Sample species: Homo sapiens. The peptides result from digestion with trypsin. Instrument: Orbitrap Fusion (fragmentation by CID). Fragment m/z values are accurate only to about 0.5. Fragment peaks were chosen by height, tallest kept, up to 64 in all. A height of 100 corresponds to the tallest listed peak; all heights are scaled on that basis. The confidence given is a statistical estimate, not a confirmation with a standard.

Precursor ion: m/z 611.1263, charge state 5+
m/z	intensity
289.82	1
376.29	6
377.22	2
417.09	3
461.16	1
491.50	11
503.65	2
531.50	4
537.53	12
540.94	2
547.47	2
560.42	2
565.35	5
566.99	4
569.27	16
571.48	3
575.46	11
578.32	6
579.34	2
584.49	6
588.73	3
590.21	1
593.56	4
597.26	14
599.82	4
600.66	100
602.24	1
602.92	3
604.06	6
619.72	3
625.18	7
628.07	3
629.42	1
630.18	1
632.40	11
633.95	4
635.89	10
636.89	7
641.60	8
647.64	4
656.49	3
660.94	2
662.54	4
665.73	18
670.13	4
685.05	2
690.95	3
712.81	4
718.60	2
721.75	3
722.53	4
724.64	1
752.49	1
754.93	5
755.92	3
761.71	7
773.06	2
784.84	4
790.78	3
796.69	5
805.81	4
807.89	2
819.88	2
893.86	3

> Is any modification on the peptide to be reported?
Yes (a TMT 6/10/11-plex tag on the N-terminus and a TMT 6/10/11-plex tag on K24).

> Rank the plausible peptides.
(+229.16)-EHPFVLQSVGGQTLTVFTESSSDK(+229.16) (confident)

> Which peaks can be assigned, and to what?
376.29 y1; 377.22 y1 isotope; 491.50 y2; 560.42 y3-H2O; 575.46 b3-H2O or b8-H2O 2+; 578.32 y3; 579.34 y3 isotope; 593.56 b3; 665.73 y10 2+ or y4

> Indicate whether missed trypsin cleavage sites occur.
There are none.

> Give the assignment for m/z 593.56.
m/z 593.56 = b3; the first 3 residues (EHP), charge 1+.